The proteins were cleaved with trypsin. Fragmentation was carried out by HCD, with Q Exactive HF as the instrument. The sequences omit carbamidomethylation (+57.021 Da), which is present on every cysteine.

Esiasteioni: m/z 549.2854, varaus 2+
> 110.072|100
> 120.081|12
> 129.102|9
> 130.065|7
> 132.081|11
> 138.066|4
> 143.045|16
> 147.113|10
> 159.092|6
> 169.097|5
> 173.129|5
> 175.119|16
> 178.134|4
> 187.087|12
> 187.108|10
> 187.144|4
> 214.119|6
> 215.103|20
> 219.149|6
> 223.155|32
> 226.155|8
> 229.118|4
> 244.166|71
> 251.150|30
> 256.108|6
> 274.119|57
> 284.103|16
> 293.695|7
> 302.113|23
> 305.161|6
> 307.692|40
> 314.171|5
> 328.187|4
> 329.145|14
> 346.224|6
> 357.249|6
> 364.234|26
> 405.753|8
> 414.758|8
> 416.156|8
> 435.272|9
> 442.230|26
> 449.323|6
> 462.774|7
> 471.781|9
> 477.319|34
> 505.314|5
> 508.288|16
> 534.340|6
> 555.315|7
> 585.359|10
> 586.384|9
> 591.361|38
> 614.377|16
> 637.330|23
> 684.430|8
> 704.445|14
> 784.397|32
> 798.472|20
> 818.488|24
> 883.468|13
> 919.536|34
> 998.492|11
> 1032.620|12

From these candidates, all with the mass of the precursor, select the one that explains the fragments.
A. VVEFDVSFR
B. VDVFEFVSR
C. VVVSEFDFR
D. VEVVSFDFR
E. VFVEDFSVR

B. Per candidate, the matched b and y ions number 4 for A, 8 for B, 2 for C, 4 for D and 3 for E.

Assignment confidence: high
Ions assigned: Imm-F = 120.081 | y1 = 175.119 | a2 = 187.108 | b2 = 215.103 | b3 = 314.171 | y4 = 508.288 | y5 = 637.330 | y6 = 784.397 | y7 = 883.468 | y8 = 998.492
Apparently also in the isolation window: HILLHLTNLGVLFR/3 at m/z 549.34, with b2 = 251.150 | b3 = 364.234 | y3 = 435.272 | b4 = 477.319 | y4 = 534.340 | y5 = 591.361 | b5 = 614.377 | y6 = 704.445 | y7 = 818.488 | y8 = 919.536 | y9 = 1032.620